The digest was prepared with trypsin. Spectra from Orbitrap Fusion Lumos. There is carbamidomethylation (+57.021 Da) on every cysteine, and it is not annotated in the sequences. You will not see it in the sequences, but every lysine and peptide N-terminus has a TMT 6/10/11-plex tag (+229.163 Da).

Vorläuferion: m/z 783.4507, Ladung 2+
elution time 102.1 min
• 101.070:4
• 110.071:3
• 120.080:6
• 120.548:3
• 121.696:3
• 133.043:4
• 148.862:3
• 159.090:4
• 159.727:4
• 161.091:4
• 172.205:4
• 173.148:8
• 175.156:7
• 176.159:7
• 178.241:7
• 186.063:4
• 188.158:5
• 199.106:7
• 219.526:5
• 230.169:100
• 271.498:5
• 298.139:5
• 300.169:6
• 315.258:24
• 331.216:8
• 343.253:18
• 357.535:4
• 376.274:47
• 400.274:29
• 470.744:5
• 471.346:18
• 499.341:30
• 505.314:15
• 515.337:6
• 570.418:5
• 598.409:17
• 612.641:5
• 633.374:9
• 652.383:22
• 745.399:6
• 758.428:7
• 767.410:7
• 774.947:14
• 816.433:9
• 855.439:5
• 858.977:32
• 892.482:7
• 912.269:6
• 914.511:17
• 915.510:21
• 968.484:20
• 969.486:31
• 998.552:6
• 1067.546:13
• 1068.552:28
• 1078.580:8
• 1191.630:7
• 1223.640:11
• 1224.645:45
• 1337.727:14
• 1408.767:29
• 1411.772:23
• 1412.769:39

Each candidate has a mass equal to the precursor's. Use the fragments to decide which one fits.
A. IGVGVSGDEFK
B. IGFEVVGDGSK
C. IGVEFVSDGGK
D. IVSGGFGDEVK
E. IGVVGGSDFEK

Best fit: E
Matched b and y ion counts: 9 for A, 4 for B, 6 for C, 3 for D and 12 for E.

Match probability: 99%
Ion assignments: 376.274 = y1, 505.314 = y2, 652.383 = y3, 767.410 = y4, 968.484 = y7, 1067.546 = y8, 1223.640 = y10, 343.253 = b1, 400.274 = b2, 499.341 = b3, 598.409 = b4, 914.511 = b8, 315.258 = a1, 471.346 = a3, 570.418 = a4, 120.080 = Imm-F, 230.169 = tag ion